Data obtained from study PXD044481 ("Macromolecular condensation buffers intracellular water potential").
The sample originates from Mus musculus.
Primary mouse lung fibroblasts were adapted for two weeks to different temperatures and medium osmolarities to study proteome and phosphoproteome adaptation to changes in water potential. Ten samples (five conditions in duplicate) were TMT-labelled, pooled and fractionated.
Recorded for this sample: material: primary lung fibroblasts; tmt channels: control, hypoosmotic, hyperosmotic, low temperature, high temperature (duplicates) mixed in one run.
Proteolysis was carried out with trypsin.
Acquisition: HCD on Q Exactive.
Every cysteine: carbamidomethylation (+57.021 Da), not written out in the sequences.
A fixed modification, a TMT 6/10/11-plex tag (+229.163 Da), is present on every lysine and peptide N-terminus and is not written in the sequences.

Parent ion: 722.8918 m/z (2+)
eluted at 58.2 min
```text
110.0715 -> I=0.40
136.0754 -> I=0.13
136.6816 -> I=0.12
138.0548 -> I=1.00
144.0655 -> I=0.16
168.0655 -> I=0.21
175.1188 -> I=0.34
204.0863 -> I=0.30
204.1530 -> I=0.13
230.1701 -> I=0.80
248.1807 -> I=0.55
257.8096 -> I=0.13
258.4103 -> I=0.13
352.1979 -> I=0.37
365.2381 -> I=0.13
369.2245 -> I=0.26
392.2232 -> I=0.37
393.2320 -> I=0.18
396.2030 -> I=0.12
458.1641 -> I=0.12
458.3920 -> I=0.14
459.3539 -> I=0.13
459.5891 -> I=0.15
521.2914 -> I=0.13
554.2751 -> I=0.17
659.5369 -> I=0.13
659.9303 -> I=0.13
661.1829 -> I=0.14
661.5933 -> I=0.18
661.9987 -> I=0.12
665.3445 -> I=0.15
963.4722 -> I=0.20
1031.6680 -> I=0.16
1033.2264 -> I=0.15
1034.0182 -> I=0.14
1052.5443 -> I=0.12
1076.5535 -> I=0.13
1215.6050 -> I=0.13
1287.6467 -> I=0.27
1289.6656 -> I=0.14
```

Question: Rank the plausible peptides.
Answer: YQSGPNSLPPR 99%

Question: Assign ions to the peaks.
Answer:
m/z 230.17: cleaved tag
m/z 352.20: y3-NH3
m/z 175.12: y1
m/z 369.22: y3
m/z 963.47: b7
m/z 393.23: b1
m/z 665.34: b4
m/z 1076.55: b8
m/z 136.08: Imm-Y
m/z 521.29: b2
m/z 365.24: a1
m/z 1052.54: y10

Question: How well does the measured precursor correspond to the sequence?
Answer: Theoretical m/z 722.8909; mass error +1.2 ppm.

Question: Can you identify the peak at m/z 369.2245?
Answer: Peak at m/z 369.2245, assigned y3: the last 3 residues (PPR), charge 1+.